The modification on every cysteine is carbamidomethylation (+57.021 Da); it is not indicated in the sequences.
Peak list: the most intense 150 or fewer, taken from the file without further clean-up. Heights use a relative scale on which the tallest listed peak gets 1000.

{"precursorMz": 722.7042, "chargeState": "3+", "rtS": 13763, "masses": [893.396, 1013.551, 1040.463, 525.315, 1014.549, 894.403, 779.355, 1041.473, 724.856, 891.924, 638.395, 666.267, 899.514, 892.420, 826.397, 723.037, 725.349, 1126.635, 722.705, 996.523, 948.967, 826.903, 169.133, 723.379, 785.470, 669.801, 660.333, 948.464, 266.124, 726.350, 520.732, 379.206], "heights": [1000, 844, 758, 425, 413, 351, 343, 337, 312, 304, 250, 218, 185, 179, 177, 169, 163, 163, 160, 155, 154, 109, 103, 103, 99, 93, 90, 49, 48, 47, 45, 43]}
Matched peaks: 266.124 is int(HQ) | 379.206 is int(LHQ) | 520.732 is b9^2 | 525.315 is y4 | 638.395 is y5 | 666.267 is b6 | 722.705 is prec^3 | 723.037 is prec^3 iso1 | 779.355 is b7 | 785.470 is y6 | 893.396 is b8 | 894.403 is b8 iso1 | 899.514 is y7 | 996.523 is y8-17 | 1013.551 is y8 | 1014.549 is y8 iso1 | 1040.463 is b9 | 1041.473 is b9 iso1 | 1126.635 is y9
ID: KGDYDSINFINNFLHQIK
Reliability: 75%
Other candidates: KGDYDSLNFINNFLHQIK (prob. 25%)
The I/L forms fit the peaks equally well.
Precursor neutral mass: 2165.091 Da

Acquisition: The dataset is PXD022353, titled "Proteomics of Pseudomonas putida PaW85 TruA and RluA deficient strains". Origin (species): Pseudomonas putida KT2440. The sample: strain: PaW85 (KT2440 isogenic); material: whole cells; genotype: truA deletion; medium: M9 glucose + casamino acids; time: mid-log phase. The proteins underwent trypsin digestion. Instrument for these spectra: LTQ Orbitrap XL.